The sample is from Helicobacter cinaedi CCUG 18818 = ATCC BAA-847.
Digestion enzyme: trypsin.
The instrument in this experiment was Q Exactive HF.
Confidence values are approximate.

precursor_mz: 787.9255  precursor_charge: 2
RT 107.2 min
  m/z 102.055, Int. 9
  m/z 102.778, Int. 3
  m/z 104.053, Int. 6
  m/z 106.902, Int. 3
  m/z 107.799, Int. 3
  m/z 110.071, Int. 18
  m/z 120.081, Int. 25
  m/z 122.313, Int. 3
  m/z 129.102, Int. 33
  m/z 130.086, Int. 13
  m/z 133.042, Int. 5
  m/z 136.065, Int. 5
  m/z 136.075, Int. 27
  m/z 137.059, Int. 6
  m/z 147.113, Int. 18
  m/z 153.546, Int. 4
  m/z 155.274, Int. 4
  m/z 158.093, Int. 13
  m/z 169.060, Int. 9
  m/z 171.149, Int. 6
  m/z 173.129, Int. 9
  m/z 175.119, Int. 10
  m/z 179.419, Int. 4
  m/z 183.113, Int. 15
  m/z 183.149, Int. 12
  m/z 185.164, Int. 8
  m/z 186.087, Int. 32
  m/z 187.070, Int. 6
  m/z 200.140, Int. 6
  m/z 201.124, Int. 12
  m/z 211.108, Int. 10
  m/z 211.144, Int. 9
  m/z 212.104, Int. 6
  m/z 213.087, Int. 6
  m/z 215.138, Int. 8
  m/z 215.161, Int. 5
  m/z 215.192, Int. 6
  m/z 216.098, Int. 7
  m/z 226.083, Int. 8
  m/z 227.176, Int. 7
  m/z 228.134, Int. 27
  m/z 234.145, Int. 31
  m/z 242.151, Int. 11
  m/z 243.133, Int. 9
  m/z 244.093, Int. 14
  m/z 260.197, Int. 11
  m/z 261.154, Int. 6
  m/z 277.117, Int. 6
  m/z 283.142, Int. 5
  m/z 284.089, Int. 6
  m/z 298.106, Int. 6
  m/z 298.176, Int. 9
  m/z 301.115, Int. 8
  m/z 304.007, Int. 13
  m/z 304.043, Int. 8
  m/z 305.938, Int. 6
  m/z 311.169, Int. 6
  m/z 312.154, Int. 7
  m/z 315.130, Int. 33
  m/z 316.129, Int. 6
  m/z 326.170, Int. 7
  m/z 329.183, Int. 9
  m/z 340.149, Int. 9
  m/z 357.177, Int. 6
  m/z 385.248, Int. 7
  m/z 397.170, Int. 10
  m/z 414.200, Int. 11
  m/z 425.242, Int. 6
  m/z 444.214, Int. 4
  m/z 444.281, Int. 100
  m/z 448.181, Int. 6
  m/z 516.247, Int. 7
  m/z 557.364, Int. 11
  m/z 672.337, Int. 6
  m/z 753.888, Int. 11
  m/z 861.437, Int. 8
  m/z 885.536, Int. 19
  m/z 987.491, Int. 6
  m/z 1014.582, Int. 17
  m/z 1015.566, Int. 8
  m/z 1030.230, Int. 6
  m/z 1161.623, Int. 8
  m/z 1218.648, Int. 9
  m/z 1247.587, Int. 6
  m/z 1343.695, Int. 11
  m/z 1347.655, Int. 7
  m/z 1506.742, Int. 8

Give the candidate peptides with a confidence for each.
  LNEGFESLQIPISK - high

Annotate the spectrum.
y1 (147.113), y2 (234.145), y4 (444.281), y5 (557.364), y8 (885.536), y9 (1014.582), b2 (228.134), b3 (357.177), b4 (414.200), y1-H2O (129.102), y1-NH3 (130.086), b2-NH3 (211.108), b3-NH3 (340.149), b4-NH3 (397.170), a2 (200.140), a3 (329.183), PIS internal (298.176), NEG internal (301.115), NEGF internal (448.181), immonium E (102.055), immonium F (120.081)

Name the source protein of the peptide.
Probable transcriptional regulatory protein HCBAA847_1259 (yebC, A0AAI8MJ72), residues 185 to 198.